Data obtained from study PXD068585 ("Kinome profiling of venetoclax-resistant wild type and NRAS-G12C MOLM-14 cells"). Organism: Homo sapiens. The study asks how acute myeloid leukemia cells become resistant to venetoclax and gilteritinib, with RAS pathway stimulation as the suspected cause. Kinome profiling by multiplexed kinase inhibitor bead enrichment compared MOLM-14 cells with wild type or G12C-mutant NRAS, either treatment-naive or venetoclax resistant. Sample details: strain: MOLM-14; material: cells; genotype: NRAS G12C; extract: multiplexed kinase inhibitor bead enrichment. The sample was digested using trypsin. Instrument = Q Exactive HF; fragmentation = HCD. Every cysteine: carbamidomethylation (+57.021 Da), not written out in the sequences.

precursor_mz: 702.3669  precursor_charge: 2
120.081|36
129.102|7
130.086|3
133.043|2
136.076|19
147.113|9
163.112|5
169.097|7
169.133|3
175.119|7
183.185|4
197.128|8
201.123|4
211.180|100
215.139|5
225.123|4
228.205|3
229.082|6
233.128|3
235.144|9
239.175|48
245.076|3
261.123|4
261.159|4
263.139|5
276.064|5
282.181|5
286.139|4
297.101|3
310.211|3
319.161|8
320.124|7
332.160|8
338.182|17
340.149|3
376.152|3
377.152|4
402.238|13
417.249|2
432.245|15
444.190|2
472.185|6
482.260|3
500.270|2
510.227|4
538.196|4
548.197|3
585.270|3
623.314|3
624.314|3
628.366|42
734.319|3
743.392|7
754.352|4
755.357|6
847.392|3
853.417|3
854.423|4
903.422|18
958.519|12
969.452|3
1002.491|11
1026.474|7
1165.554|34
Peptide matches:
#1 [Delta:H(2)C(2)]-LVYVCDPVLGDK | very likely
Modifications: an acetaldehyde adduct on the N-terminus
Monoisotopic mass: 1402.7166 Da
Precursor mass error: +1.9 ppm
Explained intensity: 65%
Backbone bonds with an ion: 8 of 11
Protein's organism: Homo sapiens
Order taken from the database: L1-V2, P7-V8, G10-D11
Matched peaks:
120.081|36 <none>
129.102|7 <y1-H2O+>
130.086|3 <y1-NH3+>
133.043|2 <immonium C(cam)>
136.076|19 <immonium Y>
147.113|9 <y1+>
163.112|5 <none>
169.097|7 <none>
169.133|3 <int. PV-CO>
175.119|7 <none>
183.185|4 <none>
197.128|8 <int. PV>
201.123|4 <none>
211.180|100 <a2+>
215.139|5 <none>
225.123|4 <none>
228.205|3 <none>
229.082|6 <none>
233.128|3 <none>
235.144|9 <int. VY-CO>
239.175|48 <b2+>
245.076|3 <none>
261.123|4 <none>
261.159|4 <none>
263.139|5 <int. VY>
276.064|5 <int. CD>
282.181|5 <none>
286.139|4 <int. LGD>
297.101|3 <none>
310.211|3 <int. PVL>
319.161|8 <y3+>
320.124|7 <none>
332.160|8 <none>
338.182|17 <none>
340.149|3 <none>
376.152|3 <none>
377.152|4 <none>
402.238|13 <b3+>
417.249|2 <none>
432.245|15 <y4+>
444.190|2 <none>
472.185|6 <int. VCDP>
482.260|3 <int. PVLGD>
500.270|2 <none>
510.227|4 <none>
538.196|4 <int. YVCD>
548.197|3 <none>
585.270|3 <none>
623.314|3 <none>
624.314|3 <none>
628.366|42 <y6+>
734.319|3 <none>
743.392|7 <y7+>
754.352|4 <none>
755.357|6 <none>
847.392|3 <none>
853.417|3 <none>
854.423|4 <none>
903.422|18 <y8+>
958.519|12 <none>
969.452|3 <none>
1002.491|11 <y9+>
1026.474|7 <none>
1165.554|34 <y10+>